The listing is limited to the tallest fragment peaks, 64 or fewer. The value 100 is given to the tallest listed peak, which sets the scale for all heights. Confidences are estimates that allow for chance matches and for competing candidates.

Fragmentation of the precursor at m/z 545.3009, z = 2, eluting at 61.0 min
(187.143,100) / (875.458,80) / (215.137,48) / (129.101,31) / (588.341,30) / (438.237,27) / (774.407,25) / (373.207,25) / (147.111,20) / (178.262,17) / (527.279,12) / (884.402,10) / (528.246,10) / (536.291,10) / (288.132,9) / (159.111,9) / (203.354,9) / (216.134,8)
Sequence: TLTWSKPEK (99%)
Mods: none
Monoisotopic mass: 1088.5866 Da
Intensity explained: 86%
Bonds covered: 5 of 8
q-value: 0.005
Residues the ladder does not order: T1-L2, S5-K6, P7-E8
Fragment assignments:
y1-H2O	129.101
y1	147.111
a2	187.143
b2	215.137
internal SK	216.134
internal TW	288.132
y3	373.207
y7++	438.237
p-H2O++	536.291
y5	588.341
y6	774.407
y7	875.458

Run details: Yeast (Saccharomyces cerevisiae) strains expressing HA-tagged Tom40 or a Tom40-18 variant were compared with a pdr5-deletion strain carrying the empty p426-ADH vector, four replicates each. The design likely probes proteins associated with the mitochondrial outer membrane translocase Tom40. Sample details: organism: Saccharomyces cerevisiae. The digesting enzyme was trypsin. Fragmentation technique: HCD.